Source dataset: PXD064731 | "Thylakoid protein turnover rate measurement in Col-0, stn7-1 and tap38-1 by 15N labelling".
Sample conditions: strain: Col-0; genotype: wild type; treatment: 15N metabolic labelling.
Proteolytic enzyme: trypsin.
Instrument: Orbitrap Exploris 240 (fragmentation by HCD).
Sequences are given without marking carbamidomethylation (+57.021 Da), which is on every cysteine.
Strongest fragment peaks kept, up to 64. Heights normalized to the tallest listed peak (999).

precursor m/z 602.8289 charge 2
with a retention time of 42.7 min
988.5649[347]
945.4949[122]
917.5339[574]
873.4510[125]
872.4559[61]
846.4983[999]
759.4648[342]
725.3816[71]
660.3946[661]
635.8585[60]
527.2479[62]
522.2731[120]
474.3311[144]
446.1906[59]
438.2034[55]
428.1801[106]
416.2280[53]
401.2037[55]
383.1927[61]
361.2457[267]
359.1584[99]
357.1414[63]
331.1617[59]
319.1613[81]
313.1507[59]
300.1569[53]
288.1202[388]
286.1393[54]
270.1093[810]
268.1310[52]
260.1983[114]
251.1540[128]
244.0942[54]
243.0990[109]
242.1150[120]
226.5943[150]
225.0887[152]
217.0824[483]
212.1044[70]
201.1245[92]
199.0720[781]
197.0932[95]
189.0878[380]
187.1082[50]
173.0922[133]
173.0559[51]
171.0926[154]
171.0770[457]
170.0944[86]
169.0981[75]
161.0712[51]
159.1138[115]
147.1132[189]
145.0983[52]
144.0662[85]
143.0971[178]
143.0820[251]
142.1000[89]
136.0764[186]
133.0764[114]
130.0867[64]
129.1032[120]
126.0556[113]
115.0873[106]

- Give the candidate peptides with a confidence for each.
  N(+0.98)TAASVGEITLK
Assignment confidence: 98%

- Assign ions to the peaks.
    115.0873 internal AA-CO
  129.1032 y1-H2O
  130.0867 y1-NH3
  143.0820 internal AA
  145.0983 internal TA-CO
  147.1132 y1
  159.1138 internal SV-CO
  169.0981 internal SV-H2O
  173.0922 internal TA
  187.1082 internal SV
  189.0878 a2
  199.0720 b2-H2O
  217.0824 b2
  260.1983 y2
  268.1310 internal VGE-H2O
  270.1093 b3-H2O
  286.1393 internal VGE
  288.1202 b3
  300.1569 internal GEI
  331.1617 a4
  359.1584 b4
  361.2457 y3
  401.2037 internal GEIT
  428.1801 b5-H2O
  446.1906 b5
  474.3311 y4
  527.2479 b6-H2O
  660.3946 y6
  759.4648 y7
  846.4983 y8
  917.5339 y9
  988.5649 y10